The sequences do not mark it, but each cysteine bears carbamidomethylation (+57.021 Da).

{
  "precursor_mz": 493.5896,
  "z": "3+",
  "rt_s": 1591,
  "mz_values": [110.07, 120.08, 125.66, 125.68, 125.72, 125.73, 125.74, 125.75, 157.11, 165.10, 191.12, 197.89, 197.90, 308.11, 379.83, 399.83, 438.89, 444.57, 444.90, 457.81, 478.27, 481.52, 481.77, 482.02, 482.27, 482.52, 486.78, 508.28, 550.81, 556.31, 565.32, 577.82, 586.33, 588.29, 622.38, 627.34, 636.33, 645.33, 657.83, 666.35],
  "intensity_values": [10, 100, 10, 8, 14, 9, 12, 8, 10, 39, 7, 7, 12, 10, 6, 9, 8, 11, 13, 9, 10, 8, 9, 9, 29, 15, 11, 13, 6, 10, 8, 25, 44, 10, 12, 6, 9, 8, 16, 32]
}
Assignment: FCAQHGRPPRPR - 0.90
Modified residues: only the fixed ones
Explained intensity: 52%
Backbone bonds with an ion: 5 of 11
Protein match: Ubiquitin-like modifier-activating enzyme 1 (UBA1, P22314)
Precursor neutral mass: 1477.747 Da
Stretches of unproven order: H5-R7, P8-R12
Matched peaks: 622.38 -> y5, 486.78 -> y8^2, 550.81 -> y9^2, 586.33 -> y10^2, 666.35 -> y11^2, 444.57 -> y11^3, 308.11 -> b2, 157.11 -> y1-H2O, 478.27 -> y8-NH3^2, 577.82 -> y10-NH3^2, 657.83 -> y11-NH3^2, 110.07 -> imm(H), 120.08 -> imm(F), 444.90 -> y11^3+i

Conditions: Species of origin: Homo sapiens. Burkitt lymphoma cell lysates digested; whole proteome and phosphotyrosine-enriched peptides analysed by LC-MS/MS on a Q Exactive. The spectra were recorded with HCD fragmentation.